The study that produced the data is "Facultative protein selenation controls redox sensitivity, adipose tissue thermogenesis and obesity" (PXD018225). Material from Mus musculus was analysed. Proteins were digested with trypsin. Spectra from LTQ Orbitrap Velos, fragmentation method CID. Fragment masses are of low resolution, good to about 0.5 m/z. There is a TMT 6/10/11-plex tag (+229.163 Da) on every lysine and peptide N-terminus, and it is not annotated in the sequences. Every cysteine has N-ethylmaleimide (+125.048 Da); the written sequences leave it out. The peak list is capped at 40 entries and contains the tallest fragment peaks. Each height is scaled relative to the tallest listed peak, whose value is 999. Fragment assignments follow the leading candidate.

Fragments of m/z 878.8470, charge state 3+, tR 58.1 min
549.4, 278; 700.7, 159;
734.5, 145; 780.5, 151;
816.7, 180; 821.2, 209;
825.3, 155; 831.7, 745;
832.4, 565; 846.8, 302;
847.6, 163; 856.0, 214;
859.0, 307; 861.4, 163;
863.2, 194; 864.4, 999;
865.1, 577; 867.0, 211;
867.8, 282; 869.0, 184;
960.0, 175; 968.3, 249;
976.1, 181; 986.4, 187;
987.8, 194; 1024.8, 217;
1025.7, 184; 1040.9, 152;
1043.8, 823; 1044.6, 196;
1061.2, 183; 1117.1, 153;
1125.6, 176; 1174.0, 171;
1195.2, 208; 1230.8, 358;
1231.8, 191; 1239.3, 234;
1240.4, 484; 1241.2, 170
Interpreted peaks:
549.4,y4
1061.2,y16(2+)
1125.6,y17(2+)
986.4,b13(2+)
1043.8,b14(2+)
1117.1,b15(2+)
1174.0,b16(2+)
1230.8,b17(2+)
Likeliest peptide: RQPVFISQVVTEKDFLNR 90%
Mods: only the fixed ones | Calculated monoisotopic mass: 2633.5059 Da | Precursor mass error: +5.0 ppm | Intensity explained: 21% | Bond coverage: 7 of 17 | Protein match: Protein transport protein Sec31A (Sec31a, Q3UPL0) | Residues: 423-440